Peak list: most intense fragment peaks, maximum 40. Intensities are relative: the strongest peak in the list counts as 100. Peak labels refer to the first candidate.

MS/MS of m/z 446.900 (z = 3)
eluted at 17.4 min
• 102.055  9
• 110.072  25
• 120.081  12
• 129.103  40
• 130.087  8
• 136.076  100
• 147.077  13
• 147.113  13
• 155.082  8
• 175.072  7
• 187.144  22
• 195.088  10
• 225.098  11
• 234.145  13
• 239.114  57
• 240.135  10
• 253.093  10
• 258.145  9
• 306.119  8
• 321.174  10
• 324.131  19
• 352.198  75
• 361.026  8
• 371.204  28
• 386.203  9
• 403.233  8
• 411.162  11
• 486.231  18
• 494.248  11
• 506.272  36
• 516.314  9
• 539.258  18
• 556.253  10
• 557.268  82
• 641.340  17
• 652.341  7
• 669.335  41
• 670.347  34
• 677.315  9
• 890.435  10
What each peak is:
mz,ion
110.072,immonium H
129.103,y1-H2O
130.087,y1-NH3
136.076,immonium Y
147.113,y1
155.082,int PG
225.098,int HS
234.145,y2
239.114,b2
253.093,int DH
324.131,int ADH
352.198,b3
371.204,y3
411.162,int ADHS
486.231,y4
494.248,y9²⁺
506.272,b5
539.258,y5-H2O
557.268,y5
641.340,a6
652.341,y6-H2O
669.335,b6
670.347,y6
890.435,y8
Best match: THLPGYIADHSK
Confidence: 0.99
Lower-ranked matches: none found
Calculated mass: 1337.6728 Da
Matched intensity: 81%
Backbone bonds with an ion: 10 of 11
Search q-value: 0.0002
Source protein: Peroxiredoxin-5 (LOC116306146, A0A6P8J1R1)
Location: 83-94

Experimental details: The analysed material came from Actinia fragacea. Recorded for this sample: extract: SDT buffer protein extract, trypsin digest. The peptides result from digestion with trypsin. Data were collected with HCD fragmentation on Q Exactive HF.